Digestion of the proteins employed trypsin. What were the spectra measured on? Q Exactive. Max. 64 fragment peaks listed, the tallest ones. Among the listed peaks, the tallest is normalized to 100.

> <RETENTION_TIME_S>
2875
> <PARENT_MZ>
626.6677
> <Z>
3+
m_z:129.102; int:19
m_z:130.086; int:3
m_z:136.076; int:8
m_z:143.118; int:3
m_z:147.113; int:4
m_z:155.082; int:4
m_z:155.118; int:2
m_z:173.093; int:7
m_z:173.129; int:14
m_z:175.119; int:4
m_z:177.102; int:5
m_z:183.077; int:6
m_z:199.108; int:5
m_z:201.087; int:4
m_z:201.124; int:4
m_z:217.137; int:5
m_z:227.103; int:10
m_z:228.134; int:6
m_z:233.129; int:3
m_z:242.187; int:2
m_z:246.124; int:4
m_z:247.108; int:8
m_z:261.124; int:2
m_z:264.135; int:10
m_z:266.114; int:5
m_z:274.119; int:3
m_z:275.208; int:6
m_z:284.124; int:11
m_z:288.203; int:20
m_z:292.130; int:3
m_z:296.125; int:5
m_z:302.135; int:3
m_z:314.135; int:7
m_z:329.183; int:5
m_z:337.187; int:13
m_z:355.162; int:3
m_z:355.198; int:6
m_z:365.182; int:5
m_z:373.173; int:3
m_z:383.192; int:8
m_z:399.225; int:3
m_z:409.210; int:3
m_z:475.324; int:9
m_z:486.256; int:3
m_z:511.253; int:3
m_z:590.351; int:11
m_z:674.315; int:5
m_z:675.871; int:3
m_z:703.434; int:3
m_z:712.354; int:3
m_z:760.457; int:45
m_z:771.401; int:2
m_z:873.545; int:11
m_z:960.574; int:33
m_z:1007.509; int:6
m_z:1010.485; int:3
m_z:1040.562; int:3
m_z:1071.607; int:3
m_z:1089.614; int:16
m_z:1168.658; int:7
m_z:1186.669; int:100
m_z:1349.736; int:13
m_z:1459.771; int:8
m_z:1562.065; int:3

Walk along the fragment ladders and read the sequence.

Charge 3+ and m/z 626.6677 put the neutral mass of the precursor at 1876.981 Da.

y ladder as read from the C-terminus, with water plus a proton (19.018) as the base:
y1 147.113: +128.095 = K
y2 275.208: +128.095 = K
y4 475.324: +200.116 = perhaps L/I + S, or T + V (order unknown)
y5 590.351: +115.027 = D
y6 703.434: +113.083 = L/I
y7 760.457: +57.023 = G
y8 873.545: +113.088 = L/I
y9 960.574: +87.029 = S
y10 1089.614: +129.040 = E
y11 1186.669: +97.055 = P
y12 1349.736: +163.067 = Y
MH+ exceeds the last y ion by 528.25, corresponding to residues not identified by this step

b ladder (N-terminus first), start = proton (1.007):
b2 201.087: +200.080 = perhaps A + E (order unknown)
b3 302.135: +101.048 = T

Joining the ladders at b 302.135 and y 1349.736: 227.12 = perhaps A + R, or L/I + N, or Q + V (order unknown)

These steps get as far as (200.080 Da)T(227.12 Da)YPESLGLD(200.116 Da)KK, leaving the gaps open. Read L as L or I.

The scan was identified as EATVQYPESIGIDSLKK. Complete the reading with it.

Gap 200.080 -> EA (200.080)
Gap 227.12 -> VQ (227.127)
Gap 200.116 -> SL (200.116)
The whole peptide comes to 1876.978 Da, against 1876.981 measured.

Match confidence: almost certain, 99%
Ions assigned: 129.102 [y1-H2O], 130.086 [y1-NH3], 136.076 [imm. Y], 147.113 [y1], 173.093 [a2], 173.129 [internal-TV-CO], 183.077 [b2-H2O], 199.108 [internal-PE-CO], 201.087 [b2], 201.124 [internal-TV], 227.103 [internal-PE], 228.134 [internal-VQ], 233.129 [internal-YP-CO], 242.187 [internal-LK], 261.124 [internal-YP], 264.135 [internal-QY-CO], 275.208 [y2], 284.124 [b3-H2O], 292.130 [internal-QY], 296.125 [internal-PES-H2O], 302.135 [b3], 314.135 [internal-PES], 329.183 [internal-TVQ], 373.173 [internal-GIDS], 383.192 [b4-H2O], 399.225 [internal-IGID], 475.324 [y4], 511.253 [b5-H2O], 590.351 [y5], 674.315 [b6-H2O], 703.434 [y6], 760.457 [y7], 873.545 [y8], 960.574 [y9], 1071.607 [y10-H2O], 1089.614 [y10], 1168.658 [y11-H2O], 1186.669 [y11], 1349.736 [y12], 1459.771 [y13-H2O]